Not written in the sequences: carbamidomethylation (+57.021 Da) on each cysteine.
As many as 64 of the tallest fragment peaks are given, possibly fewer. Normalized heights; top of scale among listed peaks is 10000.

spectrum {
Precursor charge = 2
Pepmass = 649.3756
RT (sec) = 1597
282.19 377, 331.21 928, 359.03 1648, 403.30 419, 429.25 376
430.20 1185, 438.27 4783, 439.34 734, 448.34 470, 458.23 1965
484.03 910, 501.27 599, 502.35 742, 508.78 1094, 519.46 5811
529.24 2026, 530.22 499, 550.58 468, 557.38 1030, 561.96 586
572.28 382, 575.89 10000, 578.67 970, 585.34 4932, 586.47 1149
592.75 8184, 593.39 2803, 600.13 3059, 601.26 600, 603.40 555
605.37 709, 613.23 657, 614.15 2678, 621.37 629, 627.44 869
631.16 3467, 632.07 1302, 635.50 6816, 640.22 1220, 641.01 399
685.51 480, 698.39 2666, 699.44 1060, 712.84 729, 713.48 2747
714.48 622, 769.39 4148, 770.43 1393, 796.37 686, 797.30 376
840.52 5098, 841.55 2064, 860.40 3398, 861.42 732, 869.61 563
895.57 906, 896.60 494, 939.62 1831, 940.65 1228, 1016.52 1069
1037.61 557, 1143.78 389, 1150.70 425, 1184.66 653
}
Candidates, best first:
  GNGAERVRVALR	70%
  LLKFPLGPCPR	10%
  anything else	20%
Neutral mass: 1296.737 Da
Peaks accounted for (best match): 282.19 = b4-H2O+ | 359.03 = y3+ | 429.25 = b5+ | 458.23 = y4+ | 557.38 = a6+ | 585.34 = b6+ | 586.47 = b6+ M+1 | 640.22 = p-H2O++ | 713.48 = y6+ | 714.48 = y6+ M+1 | 840.52 = b8+ | 841.55 = b8+ M+1 | 869.61 = y7+ | 939.62 = b9+ | 940.65 = b9+ M+1

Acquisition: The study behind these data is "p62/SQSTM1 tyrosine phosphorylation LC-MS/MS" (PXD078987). Derived from Homo sapiens. The sample: strain: HEK293T; material: cells; genotype: Flag-p62 with kinase-dead Lck K273R overexpression; treatment: pervanadate; time: 24 h transfection, 20 min pervanadate; extract: anti-Flag immunoprecipitate, in-gel tryptic digest. Enzyme: trypsin. Mass spectrometer LTQ Orbitrap Elite, fragmentation CID. MS2 resolution: low (0.5 m/z tolerance).